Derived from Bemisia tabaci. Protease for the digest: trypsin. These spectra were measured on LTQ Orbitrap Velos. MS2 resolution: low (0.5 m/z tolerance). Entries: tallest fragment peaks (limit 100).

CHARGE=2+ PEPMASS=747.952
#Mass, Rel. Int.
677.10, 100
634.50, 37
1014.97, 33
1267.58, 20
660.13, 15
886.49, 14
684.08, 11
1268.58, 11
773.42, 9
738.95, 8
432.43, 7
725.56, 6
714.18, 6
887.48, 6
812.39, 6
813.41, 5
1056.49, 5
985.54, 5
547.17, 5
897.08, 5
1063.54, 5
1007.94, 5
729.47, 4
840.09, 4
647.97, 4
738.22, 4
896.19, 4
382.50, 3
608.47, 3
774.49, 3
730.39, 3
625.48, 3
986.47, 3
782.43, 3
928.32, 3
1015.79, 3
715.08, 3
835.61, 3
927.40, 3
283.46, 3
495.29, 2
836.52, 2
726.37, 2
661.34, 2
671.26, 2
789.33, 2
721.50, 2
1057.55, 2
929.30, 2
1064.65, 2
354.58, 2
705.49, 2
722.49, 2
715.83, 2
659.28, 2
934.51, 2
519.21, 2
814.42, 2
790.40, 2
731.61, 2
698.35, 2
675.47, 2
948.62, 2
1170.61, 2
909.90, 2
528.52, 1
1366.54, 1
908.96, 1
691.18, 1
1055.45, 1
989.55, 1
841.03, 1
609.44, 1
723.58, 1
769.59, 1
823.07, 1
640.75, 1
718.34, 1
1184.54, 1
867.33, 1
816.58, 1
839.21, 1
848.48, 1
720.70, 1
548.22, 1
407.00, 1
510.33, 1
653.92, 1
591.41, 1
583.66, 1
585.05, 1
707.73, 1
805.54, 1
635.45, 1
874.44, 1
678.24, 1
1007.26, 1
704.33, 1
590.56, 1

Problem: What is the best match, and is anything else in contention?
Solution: KVPNAVLILDSAVR
Match probability: 99%
Not ruled out: none close

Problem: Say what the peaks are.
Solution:
y5: 547.17
y5+i: 548.22
y12^2: 634.50
y6: 660.13
y13^2: 684.08
precursor-18^2: 738.95
y7: 773.42
y7+i: 774.49
b8: 835.61
y8: 886.49
y8+i: 887.48
y9: 985.54
y9+i: 986.47
y10: 1056.49
y10+i: 1057.55
b10: 1063.54
b10+i: 1064.65
y12: 1267.58
y12+i: 1268.58

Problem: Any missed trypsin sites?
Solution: 1: after K1.

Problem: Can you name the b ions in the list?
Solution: b8 and b10.